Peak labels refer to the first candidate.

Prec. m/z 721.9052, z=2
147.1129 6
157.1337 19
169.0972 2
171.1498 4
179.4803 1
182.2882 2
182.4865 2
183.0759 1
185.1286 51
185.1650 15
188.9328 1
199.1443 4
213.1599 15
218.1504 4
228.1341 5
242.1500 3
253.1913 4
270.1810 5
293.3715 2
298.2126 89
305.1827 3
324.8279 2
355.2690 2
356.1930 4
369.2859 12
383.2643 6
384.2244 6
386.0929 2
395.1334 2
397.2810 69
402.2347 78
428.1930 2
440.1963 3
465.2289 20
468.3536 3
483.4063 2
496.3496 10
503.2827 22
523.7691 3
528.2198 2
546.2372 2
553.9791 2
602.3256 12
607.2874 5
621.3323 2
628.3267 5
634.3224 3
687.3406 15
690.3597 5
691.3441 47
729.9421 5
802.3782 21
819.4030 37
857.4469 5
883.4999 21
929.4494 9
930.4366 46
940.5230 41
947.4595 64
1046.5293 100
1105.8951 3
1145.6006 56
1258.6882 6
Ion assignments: 147.1129 y_1, 218.1504 y_2, 305.1827 y_3, 402.2347 y_4, 503.2827 y_5, 634.3224 y_6, 691.3441 y_7, 819.4030 y_8, 947.4595 y_9, 1046.5293 y_10, 523.7691 y_10^2, 1145.6006 y_11, 1258.6882 y_12, 185.1286 b_2, 298.2126 b_3, 397.2810 b_4, 496.3496 b_5, 940.5230 b_9, 384.2244 y_4-H2O, 802.3782 y_8-NH3, 929.4494 y_9-H2O, 930.4366 y_9-NH3, 465.2289 y_9-H2O^2, 621.3323 y_12-NH3^2, 157.1337 a_2, 369.2859 a_4, 468.3536 a_5, 171.1498 internal VV-CO, 185.1650 internal IV-CO, 199.1443 internal VV, 213.1599 internal IV, 228.1341 internal VQ, 356.1930 internal VQQ
Candidate sequences: {"ALIVVQQGMTPSAK": "99%"}
Modifications: none | Formula: C63H111N17O19S | Calculated monoisotopic mass: 1441.7963 Da | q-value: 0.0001 | From protein: DNA-directed RNA polymerases I, II, and III subunit RPABC1 (Polr2e, Q80UW8) | Position in protein: 102-115

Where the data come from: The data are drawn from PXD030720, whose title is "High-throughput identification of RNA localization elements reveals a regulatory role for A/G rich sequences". The sample comes from Mus musculus. Conditions of this sample: material: RNA pull-down eluate from differentiated neuronal cell lysate; extract: desthiobiotinylated RNA affinity purification. Digested with trypsin. Acquired on Q Exactive HF. Multiply charged fragments may be listed at their singly charged m/z, since the data were charge-deconvoluted.